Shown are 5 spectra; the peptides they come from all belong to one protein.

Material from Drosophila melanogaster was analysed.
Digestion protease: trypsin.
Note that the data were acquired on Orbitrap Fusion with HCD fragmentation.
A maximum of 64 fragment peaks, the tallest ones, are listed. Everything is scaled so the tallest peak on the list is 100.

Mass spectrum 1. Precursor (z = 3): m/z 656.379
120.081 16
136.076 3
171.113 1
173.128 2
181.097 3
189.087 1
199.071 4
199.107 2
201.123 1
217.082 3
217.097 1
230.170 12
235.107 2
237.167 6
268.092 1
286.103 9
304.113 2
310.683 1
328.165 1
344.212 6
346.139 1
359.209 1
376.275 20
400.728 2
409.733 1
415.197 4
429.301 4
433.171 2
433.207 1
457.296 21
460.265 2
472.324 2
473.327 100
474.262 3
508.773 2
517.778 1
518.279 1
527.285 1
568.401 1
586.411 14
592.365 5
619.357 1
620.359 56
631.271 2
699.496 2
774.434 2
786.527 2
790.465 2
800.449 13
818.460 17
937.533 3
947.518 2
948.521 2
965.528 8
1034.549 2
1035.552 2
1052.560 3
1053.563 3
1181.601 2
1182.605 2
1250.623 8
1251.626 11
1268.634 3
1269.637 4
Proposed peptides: {"[TMT6plex]-NLYPTFSESIIPK[TMT6plex]": "99%"}
Matched peaks:
m/z 120.08: immonium F
m/z 136.08: immonium Y
m/z 171.11: internal PT-CO
m/z 173.13: internal SI-CO
m/z 181.10: internal PT-H2O
m/z 189.09: internal SE-CO
m/z 199.07: internal SE-H2O
m/z 199.11: internal PT
m/z 201.12: internal SI
m/z 217.08: internal SE
m/z 217.10: internal FS-H2O
m/z 230.17: tag ion
m/z 235.11: internal FS
m/z 237.17: y2++
m/z 286.10: internal SES-H2O
m/z 304.11: internal SES
m/z 344.21: b1
m/z 376.28: y1
m/z 429.30: a2
m/z 433.21: internal PTFS
m/z 457.30: b2
m/z 473.33: y2
m/z 568.40: y3-H2O
m/z 586.41: y3
m/z 592.37: a3
m/z 620.36: b3
m/z 699.50: y4
m/z 786.53: y5
m/z 790.47: a5
m/z 800.45: b5-H2O
m/z 818.46: b5
m/z 937.53: a6
m/z 947.52: b6-H2O
m/z 948.52: b6-H2O isotope
m/z 965.53: b6
m/z 1034.55: b7-H2O
m/z 1035.55: b7-H2O isotope
m/z 1052.56: b7
m/z 1053.56: b7 isotope
m/z 1181.60: b8
m/z 1182.61: b8 isotope
m/z 1250.62: b9-H2O
m/z 1251.63: b9-H2O isotope
m/z 1268.63: b9
m/z 1269.64: b9 isotope

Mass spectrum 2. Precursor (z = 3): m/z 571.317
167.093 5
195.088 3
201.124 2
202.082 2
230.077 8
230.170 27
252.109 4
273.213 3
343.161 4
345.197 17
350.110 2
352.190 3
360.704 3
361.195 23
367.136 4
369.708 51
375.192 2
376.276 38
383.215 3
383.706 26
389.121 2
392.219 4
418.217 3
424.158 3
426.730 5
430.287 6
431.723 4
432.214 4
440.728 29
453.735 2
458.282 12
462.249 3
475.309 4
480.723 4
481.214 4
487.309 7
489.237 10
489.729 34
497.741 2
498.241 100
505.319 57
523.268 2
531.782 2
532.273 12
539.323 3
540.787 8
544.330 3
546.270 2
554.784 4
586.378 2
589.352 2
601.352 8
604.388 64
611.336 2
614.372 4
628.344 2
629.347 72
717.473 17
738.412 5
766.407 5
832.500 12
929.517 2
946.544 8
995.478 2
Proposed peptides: {"[TMT6plex]-DINGHNDIVEK[TMT6plex]": "99%"}
Matched peaks:
m/z 167.09: internal GH-CO
m/z 195.09: internal GH
m/z 202.08: internal ND-CO
m/z 230.08: internal ND
m/z 230.17: tag ion
m/z 252.11: internal HN
m/z 343.16: internal NDI
m/z 345.20: b1
m/z 367.14: internal HND
m/z 375.19: b5-NH3++
m/z 376.28: y1
m/z 383.71: b5++
m/z 424.16: internal GHND
m/z 430.29: a2
m/z 431.72: b6-H2O++
m/z 432.21: b6-NH3++
m/z 440.73: b6++
m/z 458.28: b2
m/z 487.31: y2-H2O
m/z 489.24: b7-H2O++
m/z 489.73: b7-NH3++
m/z 498.24: b7++
m/z 505.32: y2
m/z 544.33: a3
m/z 546.27: b8-NH3++
m/z 554.78: b8++
m/z 586.38: y3-H2O
m/z 601.35: a4
m/z 604.39: y3
m/z 611.34: b4-H2O
m/z 629.35: b4
m/z 717.47: y4
m/z 738.41: a5
m/z 766.41: b5
m/z 832.50: y5
m/z 929.52: y6-NH3
m/z 946.54: y6
m/z 995.48: b7

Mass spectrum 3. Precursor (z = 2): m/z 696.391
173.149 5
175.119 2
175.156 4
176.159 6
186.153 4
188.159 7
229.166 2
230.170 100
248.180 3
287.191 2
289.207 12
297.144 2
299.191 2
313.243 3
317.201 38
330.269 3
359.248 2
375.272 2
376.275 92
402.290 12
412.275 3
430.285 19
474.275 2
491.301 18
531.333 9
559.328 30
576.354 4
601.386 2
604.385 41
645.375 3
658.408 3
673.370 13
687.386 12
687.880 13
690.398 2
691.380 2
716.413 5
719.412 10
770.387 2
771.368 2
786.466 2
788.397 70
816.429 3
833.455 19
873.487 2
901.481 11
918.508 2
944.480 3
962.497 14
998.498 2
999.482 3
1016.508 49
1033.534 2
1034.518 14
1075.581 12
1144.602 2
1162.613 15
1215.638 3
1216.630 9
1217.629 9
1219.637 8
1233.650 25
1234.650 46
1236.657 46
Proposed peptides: {"[TMT6plex]-SLENDLDK[TMT6plex]": "99%"}
Matched peaks:
m/z 230.17: tag ion
m/z 289.21: a1
m/z 317.20: b1
m/z 359.25: y1-NH3
m/z 376.28: y1
m/z 402.29: a2
m/z 412.28: b2-H2O
m/z 430.29: b2
m/z 474.28: y2-NH3
m/z 491.30: y2
m/z 531.33: a3
m/z 559.33: b3
m/z 604.39: y3
m/z 645.38: a4
m/z 673.37: b4
m/z 687.39: precursor-H2O++
m/z 687.88: precursor-NH3++
m/z 719.41: y4
m/z 770.39: b5-H2O
m/z 771.37: b5-NH3
m/z 788.40: b5
m/z 816.43: y5-NH3
m/z 833.46: y5
m/z 873.49: a6
m/z 901.48: b6
m/z 944.48: y6-H2O
m/z 962.50: y6
m/z 998.50: b7-H2O
m/z 999.48: b7-NH3
m/z 1016.51: b7
m/z 1075.58: y7

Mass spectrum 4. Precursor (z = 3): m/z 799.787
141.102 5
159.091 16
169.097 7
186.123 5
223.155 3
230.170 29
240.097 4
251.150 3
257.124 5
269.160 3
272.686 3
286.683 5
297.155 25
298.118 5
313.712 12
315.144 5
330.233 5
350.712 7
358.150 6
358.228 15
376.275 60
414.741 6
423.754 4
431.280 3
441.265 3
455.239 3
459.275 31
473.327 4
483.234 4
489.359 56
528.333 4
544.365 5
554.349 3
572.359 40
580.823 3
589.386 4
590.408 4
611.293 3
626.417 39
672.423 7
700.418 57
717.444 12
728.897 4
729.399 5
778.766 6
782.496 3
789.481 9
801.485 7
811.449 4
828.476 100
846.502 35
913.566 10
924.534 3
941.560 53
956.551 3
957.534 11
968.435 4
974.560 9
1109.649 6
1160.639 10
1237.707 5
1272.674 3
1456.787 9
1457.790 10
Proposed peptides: {"[TMT6plex]-QTLQQIPAQWQGYHLK[TMT6plex]": "99%"}
Matched peaks:
m/z 141.10: internal PA-CO
m/z 159.09: immonium W
m/z 169.10: internal PA
m/z 223.16: internal HL-CO
m/z 230.17: tag ion
m/z 251.15: internal HL
m/z 257.12: internal QQ
m/z 297.16: internal PAQ
m/z 313.71: y3++
m/z 315.14: internal QW
m/z 330.23: a1
m/z 358.15: internal GYH
m/z 358.23: b1
m/z 376.28: y1
m/z 423.75: y5++
m/z 431.28: a2
m/z 441.27: b2-H2O
m/z 459.28: b2
m/z 483.23: internal PAQW
m/z 489.36: y2
m/z 544.37: a3
m/z 554.35: b3-H2O
m/z 572.36: b3
m/z 580.82: y7++
m/z 611.29: internal PAQWQ
m/z 626.42: y3
m/z 672.42: a4
m/z 700.42: b4
m/z 728.90: y10++
m/z 729.40: y10++ isotope
m/z 789.48: y4
m/z 811.45: b5-NH3
m/z 828.48: b5
m/z 846.50: y5
m/z 913.57: a6
m/z 924.53: b6-NH3
m/z 941.56: b6
m/z 957.53: y6-NH3
m/z 974.56: y6
m/z 1109.65: b8
m/z 1160.64: y7
m/z 1237.71: b9
m/z 1456.79: y10
m/z 1457.79: y10 isotope

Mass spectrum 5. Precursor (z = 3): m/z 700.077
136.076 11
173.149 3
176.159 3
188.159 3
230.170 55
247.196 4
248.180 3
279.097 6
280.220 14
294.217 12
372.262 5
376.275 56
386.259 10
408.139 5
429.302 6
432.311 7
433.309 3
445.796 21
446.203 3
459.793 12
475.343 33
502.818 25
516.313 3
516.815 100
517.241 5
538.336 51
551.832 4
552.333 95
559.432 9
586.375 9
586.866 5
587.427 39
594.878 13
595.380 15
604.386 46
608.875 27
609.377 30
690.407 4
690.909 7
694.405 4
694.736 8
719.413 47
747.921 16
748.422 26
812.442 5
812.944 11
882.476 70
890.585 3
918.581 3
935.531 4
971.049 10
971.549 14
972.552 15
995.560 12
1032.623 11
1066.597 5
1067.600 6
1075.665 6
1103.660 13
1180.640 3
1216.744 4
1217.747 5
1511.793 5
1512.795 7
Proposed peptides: {"[TMT6plex]-K[TMT6plex]PSFNAIYDEVK[TMT6plex]": "99%"}
Matched peaks:
m/z 136.08: immonium Y
m/z 230.17: tag ion
m/z 279.10: internal YD
m/z 294.22: b1++
m/z 376.28: y1
m/z 386.26: b3++
m/z 408.14: internal YDE
m/z 446.20: internal PSFN
m/z 459.79: b4++
m/z 475.34: y2
m/z 516.82: b5++
m/z 517.24: internal PSFNA
m/z 552.33: b6++
m/z 559.43: a1
m/z 586.38: y3-H2O
m/z 587.43: b1
m/z 604.39: y3
m/z 608.88: b7++
m/z 609.38: b7++ isotope
m/z 690.41: b8++
m/z 694.41: precursor-NH3+++
m/z 694.74: precursor-NH3+++ isotope
m/z 719.41: y4
m/z 747.92: b9++
m/z 748.42: b9++ isotope
m/z 812.44: b10++
m/z 882.48: y5
m/z 890.59: a4
m/z 918.58: b4
m/z 995.56: y6
m/z 1032.62: b5
m/z 1066.60: y7
m/z 1067.60: y7 isotope
m/z 1075.67: a6
m/z 1103.66: b6
m/z 1180.64: y8
m/z 1216.74: b7
m/z 1217.75: b7 isotope
m/z 1511.79: y11
m/z 1512.80: y11 isotope

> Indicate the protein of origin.
Muscle-specific protein 300 kDa (Msp300, M9MRD1).